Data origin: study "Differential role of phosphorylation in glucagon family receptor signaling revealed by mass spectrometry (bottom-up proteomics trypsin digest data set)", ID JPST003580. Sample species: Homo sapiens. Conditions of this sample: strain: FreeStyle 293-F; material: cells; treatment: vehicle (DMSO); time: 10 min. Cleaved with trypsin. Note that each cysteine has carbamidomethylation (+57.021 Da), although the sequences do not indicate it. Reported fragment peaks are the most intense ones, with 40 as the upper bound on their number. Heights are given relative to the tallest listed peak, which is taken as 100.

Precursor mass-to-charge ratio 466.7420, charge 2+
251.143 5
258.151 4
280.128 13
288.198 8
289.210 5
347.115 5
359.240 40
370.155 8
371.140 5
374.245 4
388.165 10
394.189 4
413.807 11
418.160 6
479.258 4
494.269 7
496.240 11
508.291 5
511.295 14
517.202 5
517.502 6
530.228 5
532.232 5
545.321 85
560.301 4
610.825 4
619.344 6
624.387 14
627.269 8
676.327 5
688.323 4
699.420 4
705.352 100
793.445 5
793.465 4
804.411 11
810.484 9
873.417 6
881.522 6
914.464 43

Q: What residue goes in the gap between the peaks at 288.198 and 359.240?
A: The difference is 71.042, which corresponds to alanine (A), residue mass 71.037.

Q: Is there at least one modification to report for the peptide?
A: No, none.

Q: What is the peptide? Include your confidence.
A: QVCWALR, confident, 99%

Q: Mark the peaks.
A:
705.352	y5
545.321	y4
359.240	y3
804.411	y6
388.165	b3
288.198	y2
370.155	b3-18
627.269	b5-18
347.115	CW internal
371.140	b3-17
688.323	y5-17